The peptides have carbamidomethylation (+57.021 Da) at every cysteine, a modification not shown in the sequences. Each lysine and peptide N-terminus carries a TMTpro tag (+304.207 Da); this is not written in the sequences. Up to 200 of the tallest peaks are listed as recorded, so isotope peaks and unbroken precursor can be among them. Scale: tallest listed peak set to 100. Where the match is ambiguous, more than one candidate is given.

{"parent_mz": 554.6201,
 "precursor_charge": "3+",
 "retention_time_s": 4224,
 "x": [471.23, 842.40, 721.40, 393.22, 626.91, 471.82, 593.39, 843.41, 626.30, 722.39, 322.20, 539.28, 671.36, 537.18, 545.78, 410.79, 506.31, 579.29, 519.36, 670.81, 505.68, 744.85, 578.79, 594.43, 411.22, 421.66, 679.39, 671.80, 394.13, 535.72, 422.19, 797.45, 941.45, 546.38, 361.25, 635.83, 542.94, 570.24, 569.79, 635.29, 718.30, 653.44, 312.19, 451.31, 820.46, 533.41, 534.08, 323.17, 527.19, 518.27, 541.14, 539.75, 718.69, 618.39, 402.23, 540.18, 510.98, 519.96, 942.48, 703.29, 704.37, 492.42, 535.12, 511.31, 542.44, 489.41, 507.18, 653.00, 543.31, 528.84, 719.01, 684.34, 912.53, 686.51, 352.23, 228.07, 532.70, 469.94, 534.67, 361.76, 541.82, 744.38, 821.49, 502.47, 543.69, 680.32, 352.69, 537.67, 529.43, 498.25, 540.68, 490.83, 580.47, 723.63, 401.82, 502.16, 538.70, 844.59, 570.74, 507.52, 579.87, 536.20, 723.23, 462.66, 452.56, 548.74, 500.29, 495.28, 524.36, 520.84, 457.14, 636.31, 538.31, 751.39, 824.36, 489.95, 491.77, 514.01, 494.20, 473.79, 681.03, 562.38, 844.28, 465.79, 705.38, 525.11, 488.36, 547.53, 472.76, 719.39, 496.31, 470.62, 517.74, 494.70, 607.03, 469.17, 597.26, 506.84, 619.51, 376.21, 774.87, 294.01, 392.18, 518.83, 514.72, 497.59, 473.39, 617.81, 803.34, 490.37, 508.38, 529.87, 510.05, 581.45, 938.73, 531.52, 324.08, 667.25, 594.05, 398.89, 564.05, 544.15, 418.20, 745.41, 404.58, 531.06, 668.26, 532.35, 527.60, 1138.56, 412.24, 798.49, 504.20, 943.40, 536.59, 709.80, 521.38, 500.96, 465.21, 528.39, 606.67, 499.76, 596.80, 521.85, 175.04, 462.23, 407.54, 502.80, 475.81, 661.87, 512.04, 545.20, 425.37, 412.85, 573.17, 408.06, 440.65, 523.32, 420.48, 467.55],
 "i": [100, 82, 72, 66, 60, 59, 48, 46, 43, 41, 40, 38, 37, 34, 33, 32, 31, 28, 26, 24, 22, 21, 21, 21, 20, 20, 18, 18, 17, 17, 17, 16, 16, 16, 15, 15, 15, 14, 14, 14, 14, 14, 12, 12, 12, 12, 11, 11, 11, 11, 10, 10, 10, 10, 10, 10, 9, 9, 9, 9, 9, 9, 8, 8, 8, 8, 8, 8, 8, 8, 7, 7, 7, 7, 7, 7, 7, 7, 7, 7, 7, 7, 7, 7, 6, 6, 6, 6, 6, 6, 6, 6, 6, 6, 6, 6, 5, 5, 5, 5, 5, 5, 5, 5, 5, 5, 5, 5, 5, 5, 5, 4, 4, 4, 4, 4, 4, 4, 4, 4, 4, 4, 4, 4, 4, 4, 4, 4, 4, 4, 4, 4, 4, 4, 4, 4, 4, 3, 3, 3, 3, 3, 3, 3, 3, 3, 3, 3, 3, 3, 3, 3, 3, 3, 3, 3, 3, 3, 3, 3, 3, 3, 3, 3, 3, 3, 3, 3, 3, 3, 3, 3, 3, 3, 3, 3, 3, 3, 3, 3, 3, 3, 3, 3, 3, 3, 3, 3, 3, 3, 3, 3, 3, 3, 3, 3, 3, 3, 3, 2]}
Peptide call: SDDGYVQSLAFR
Certainty: near certain
Modifications: only the fixed ones | Monoisotopic mass: 1660.8381 Da | Mass error: +0.2 ppm | Bond coverage: 8 of 11 | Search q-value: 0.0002 | Protein match: DUF2510 domain-containing protein (KY5_7023c, A0A291QK07) | Taxon: Streptomyces formicae | Neutral mass: 1660.838 Da
Ion assignments:
322.20 y2
361.25 y6 2+
393.22 y3
394.13 y3 isotope
410.79 y7 2+
471.23 b6 2+
492.42 y8 2+
506.31 y4
535.72 b7 2+
578.79 b8 2+ or y10 2+
593.39 y5
626.30 b9-H2O 2+
635.29 b9 2+
670.81 b10 2+
679.39 b4
680.32 b4 isotope
721.40 y6
722.39 y6 isotope
744.85 b11 2+
820.46 y7
821.49 y7 isotope
842.40 b5
843.41 b5 isotope
941.45 b6
942.48 b6 isotope

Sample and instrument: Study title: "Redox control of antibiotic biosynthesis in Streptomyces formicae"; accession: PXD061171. The material is from Streptomyces formicae. Experimental condition: material: whole-cell biomass; medium: SFM agar; time: 5 days growth. The proteins had been digested by trypsin. Instrument: Orbitrap Eclipse (fragmentation by CID). Fragment m/z values are accurate only to about 0.5.